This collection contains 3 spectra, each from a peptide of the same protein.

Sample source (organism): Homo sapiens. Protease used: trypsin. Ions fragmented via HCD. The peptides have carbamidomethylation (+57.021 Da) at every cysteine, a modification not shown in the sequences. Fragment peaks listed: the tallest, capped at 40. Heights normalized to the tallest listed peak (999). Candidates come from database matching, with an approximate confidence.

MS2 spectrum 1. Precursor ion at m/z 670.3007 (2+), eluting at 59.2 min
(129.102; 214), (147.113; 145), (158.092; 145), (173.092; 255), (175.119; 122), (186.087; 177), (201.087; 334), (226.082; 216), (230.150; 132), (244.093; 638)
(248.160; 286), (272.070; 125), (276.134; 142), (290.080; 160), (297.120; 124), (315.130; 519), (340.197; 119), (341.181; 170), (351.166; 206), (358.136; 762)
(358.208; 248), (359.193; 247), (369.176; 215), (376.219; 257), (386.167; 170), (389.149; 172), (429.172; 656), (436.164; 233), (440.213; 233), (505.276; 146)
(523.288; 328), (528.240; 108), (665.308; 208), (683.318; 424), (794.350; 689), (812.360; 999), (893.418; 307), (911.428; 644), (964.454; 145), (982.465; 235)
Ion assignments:
| m/z | ion |
|---|---|
| 147.113 | y1+ |
| 248.160 | y2+ |
| 376.219 | y3+ |
| 523.288 | y4+ |
| 683.318 | y5+ |
| 812.360 | y6+ |
| 911.428 | y7+ |
| 982.465 | y8+ |
| 244.093 | b2+ |
| 358.136 | b3+ |
| 429.172 | b4+ |
| 528.240 | b5+ |
| 129.102 | y1-H2O+ |
| 230.150 | y2-H2O+ |
| 358.208 | y3-H2O+ |
| 359.193 | y3-NH3+ |
| 505.276 | y4-H2O+ |
| 665.308 | y5-H2O+ |
| 794.350 | y6-H2O+ |
| 893.418 | y7-H2O+ |
| 964.454 | y8-H2O+ |
| 226.082 | b2-H2O+ |
| 158.092 | internal NA-CO |
| 186.087 | internal NA |
| 272.070 | internal EC-H2O |
| 276.134 | internal FQ |
| 290.080 | internal EC |
| 297.120 | internal ENA-H2O |
| 315.130 | internal ENA |
| 389.149 | internal VEC |
| 436.164 | internal CFQ |
Assignment: [Carbamyl]-AENAVECFQTK
Posterior probability: 99%
Close rivals: -

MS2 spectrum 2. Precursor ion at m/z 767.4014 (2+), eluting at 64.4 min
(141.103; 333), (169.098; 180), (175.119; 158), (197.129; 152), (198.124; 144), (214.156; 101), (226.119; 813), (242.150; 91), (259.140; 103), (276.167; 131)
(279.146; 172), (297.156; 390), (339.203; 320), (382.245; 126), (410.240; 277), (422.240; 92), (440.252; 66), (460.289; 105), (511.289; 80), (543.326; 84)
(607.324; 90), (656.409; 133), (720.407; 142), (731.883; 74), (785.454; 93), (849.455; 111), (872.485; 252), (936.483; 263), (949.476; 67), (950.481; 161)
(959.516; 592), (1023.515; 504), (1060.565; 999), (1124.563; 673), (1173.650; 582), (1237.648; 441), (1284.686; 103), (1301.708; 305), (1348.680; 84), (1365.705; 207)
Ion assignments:
| m/z | ion |
|---|---|
| 175.119 | y1+ |
| 276.167 | y2+ |
| 460.289 | y4+ |
| 607.324 | y5+ |
| 720.407 | y6+ |
| 849.455 | y7+ |
| 936.483 | y8+ |
| 1023.515 | y9+ |
| 1124.563 | y10+ |
| 1237.648 | y11+ |
| 1365.705 | y12+ |
| 731.883 | y13++ |
| 169.098 | b2+ |
| 297.156 | b3+ |
| 410.240 | b4+ |
| 511.289 | b5+ |
| 259.140 | y2-NH3+ |
| 543.326 | y5-CH4SO+ |
| 656.409 | y6-CH4SO+ |
| 785.454 | y7-CH4SO+ |
| 872.485 | y8-CH4SO+ |
| 959.516 | y9-CH4SO+ |
| 1060.565 | y10-CH4SO+ |
| 1173.650 | y11-CH4SO+ |
| 1301.708 | y12-CH4SO+ |
| 1348.680 | y12-NH3+ |
| 279.146 | b3-H2O+ |
| 141.103 | a2+ |
| 382.245 | a4+ |
| 198.124 | internal PQ-CO |
| 214.156 | internal QL-CO |
| 226.119 | internal PQ |
| 242.150 | internal QL |
| 339.203 | internal PQL |
| 440.252 | internal PQLT |
Assignment: APQLTSSELM[Oxidation]AITR
Posterior probability: 99%
Close rivals: -

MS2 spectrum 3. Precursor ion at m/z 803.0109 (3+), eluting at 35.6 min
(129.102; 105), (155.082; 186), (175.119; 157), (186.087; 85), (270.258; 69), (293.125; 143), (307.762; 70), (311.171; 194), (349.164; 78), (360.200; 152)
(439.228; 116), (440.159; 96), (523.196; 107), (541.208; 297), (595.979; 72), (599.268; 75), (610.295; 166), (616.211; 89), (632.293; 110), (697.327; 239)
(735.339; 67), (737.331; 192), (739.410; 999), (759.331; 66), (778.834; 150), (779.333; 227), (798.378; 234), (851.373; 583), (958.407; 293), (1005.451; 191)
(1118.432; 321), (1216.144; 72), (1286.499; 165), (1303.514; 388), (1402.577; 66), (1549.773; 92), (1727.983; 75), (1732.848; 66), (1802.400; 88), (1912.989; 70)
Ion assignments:
| m/z | ion |
|---|---|
| 175.119 | y1+ |
| 360.200 | y3+ |
| 610.295 | y5+ |
| 697.327 | y6+ |
| 349.164 | y6++ |
| 798.378 | y7+ |
| 958.407 | y8+ |
| 1118.432 | y9+ |
| 1303.514 | y11+ |
| 1402.577 | y12+ |
| 778.834 | y14++ |
| 440.159 | b3+ |
| 541.208 | b4+ |
| 737.331 | b6+ |
| 851.373 | b7+ |
| 1005.451 | b9+ |
| 1286.499 | y11-NH3+ |
| 523.196 | b4-H2O+ |
| 155.082 | internal PG |
| 186.087 | internal GQ |
| 311.171 | internal PVN |
| 439.228 | internal PGVGQ |
| 779.333 | y14++ 13C |
Assignment: [Acetyl]-HEMTPVNPGVGQCCTSSYANR
Posterior probability: 99%
Close rivals: -

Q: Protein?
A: Alpha-fetoprotein (AFP, P02771).

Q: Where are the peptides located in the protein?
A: AENAVECFQTK (195-205), APQLTSSELMAITR (439-452), HEMTPVNPGVGQCCTSSYANR (488-508).

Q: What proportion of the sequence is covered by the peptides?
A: In residues: 46 of 609, or 8%.